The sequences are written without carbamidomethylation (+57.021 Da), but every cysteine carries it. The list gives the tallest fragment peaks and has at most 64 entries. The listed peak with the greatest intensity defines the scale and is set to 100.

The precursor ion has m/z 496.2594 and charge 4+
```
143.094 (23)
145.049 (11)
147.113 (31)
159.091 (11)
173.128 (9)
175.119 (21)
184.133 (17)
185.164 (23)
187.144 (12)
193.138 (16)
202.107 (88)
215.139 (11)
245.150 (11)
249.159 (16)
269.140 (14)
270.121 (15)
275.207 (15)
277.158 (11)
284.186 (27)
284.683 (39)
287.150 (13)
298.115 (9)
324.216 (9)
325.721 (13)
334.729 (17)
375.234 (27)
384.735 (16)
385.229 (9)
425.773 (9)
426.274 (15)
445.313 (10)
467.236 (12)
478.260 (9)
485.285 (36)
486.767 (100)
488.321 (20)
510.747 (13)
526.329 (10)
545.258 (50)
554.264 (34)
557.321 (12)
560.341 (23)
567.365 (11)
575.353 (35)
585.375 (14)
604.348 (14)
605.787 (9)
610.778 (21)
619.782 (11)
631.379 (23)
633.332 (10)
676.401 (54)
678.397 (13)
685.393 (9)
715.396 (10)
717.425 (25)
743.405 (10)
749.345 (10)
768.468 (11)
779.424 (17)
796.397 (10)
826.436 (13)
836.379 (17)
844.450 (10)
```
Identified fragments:
147.113	y1
275.207	y2
445.313	y4
467.236	b7^2
510.747	b8^2
545.258	b9-H2O^2
554.264	b9^2
560.341	y5
610.778	b10-H2O^2
619.782	b10^2
631.379	y6
633.332	b5
796.397	b6
Putative IDs: {"[Delta:H(2)C(2)]-HLNLEYHSSMIADAVKK": "likely, 80%", "another sequence or form": "long shot, 20%"}
Neutral mass: 1981.008 Da

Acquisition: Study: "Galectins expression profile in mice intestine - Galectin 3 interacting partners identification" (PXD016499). Organism: Mus musculus. Experimental condition: strain: C57BL/6; material: jejunum enterocytes. Proteolysis was carried out with trypsin. Peptide fragmentation: HCD.